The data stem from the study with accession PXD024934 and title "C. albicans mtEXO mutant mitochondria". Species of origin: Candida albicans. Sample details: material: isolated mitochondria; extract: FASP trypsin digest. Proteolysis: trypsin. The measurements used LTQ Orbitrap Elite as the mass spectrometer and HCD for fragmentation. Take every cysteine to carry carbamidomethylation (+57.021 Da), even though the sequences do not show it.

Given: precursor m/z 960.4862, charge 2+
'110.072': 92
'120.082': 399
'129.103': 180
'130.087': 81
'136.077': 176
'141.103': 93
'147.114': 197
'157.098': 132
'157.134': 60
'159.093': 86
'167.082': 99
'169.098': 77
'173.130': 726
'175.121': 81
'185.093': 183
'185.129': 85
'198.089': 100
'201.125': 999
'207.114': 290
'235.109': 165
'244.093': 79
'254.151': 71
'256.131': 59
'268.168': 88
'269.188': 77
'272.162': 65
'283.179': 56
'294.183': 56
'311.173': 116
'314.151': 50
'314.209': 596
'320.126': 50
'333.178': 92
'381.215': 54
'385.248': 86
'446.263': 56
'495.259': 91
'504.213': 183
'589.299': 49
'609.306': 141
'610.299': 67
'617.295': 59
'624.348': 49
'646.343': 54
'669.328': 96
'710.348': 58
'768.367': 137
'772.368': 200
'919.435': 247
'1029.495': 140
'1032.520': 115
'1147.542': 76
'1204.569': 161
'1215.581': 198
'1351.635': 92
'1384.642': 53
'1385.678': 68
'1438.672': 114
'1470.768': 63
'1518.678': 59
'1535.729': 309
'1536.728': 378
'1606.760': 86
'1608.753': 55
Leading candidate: SIIAPSFGDIFYNNSFK
Confidence: confident, 99%
Modified residues: none | Elemental formula: C91H130N20O26 | Calculated mass: 1918.9465 Da | Share of listed intensity explained: 77% | Bonds covered: 15 of 16 | Protein: 3-isopropylmalate dehydratase (LEU1, A0A1D8PRP8) | Protein's organism: Candida albicans | Measured neutral mass: 1918.958 Da | Stretches of unproven order: S1-I2
Identified fragments:
- imm. F, 120.082
- y1-H2O, 129.103
- y1-NH3, 130.087
- imm. Y, 136.077
- internal AP-CO, 141.103
- y1, 147.114
- internal PS-CO, 157.098
- internal IA-CO, 157.134
- internal PS-H2O, 167.082
- internal AP, 169.098
- a2, 173.130
- internal PS, 185.093
- internal IA, 185.129
- b2, 201.125
- internal SF-CO, 207.114
- internal SF, 235.109
- internal APS, 256.131
- y2, 294.183
- b3, 314.209
- internal FGD, 320.126
- y3, 381.215
- b4, 385.248
- y4, 495.259
- internal PSFGD, 504.213
- y5, 609.306
- internal PSFGDI, 617.295
- y13++, 768.367
- y6, 772.368
- y7, 919.435
- y8, 1032.520
- y9, 1147.542
- y10, 1204.569
- y11, 1351.635
- y12, 1438.672
- y13, 1535.729
- y13 isotope, 1536.728
- y14, 1606.760